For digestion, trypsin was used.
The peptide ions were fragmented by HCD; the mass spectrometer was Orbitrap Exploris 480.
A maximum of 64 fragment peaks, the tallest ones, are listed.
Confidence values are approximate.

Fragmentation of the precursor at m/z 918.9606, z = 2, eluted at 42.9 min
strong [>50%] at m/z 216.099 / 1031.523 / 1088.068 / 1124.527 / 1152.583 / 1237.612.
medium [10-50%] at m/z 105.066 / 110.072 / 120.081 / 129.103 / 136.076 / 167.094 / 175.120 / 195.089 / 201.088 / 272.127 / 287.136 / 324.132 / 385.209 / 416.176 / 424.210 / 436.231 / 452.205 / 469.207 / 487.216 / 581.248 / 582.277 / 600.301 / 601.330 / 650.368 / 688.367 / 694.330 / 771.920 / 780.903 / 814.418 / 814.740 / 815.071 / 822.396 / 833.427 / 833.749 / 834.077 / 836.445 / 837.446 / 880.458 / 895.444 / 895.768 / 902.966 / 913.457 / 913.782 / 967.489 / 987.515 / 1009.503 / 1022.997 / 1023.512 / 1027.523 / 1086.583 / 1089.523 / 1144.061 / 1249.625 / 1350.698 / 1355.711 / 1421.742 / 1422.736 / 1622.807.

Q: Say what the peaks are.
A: 175.12: y1, 436.23: y3, 650.37: y5, 880.46: y7, 1009.50: y8, 1124.53: y9, 1237.61: y10, 1350.70: y11, 1421.74: y12, 216.10: b2, 287.14: b3, 416.18: b4, 487.22: b5, 600.30: b6, 469.21: b5-H2O, 272.13: AEA internal, 385.21: AEAL internal, 120.08: imm(F), 1422.74: y12 isotope

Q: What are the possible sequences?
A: SQAEALIDETETIFNR - confident